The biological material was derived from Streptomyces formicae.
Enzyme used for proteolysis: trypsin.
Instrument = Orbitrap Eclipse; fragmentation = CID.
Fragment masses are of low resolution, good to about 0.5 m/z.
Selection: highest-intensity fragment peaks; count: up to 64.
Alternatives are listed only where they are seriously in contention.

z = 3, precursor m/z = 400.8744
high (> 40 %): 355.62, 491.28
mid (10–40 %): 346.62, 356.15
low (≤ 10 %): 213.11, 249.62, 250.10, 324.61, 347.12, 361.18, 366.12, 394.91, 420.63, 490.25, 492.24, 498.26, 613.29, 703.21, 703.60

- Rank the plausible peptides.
  [TMTpro]-ADPDHWR (firm, 99%)

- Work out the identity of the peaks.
  355.62,y5 2+
491.28,b2
346.62,y5-H2O 2+
249.62,y3 2+
492.24,b2 iso1
498.26,y3
361.18,y2
613.29,y4

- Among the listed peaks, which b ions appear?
  b2.

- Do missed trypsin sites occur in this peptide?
  No missed cleavages.

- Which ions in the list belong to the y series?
  y2, y3, y4 and y5.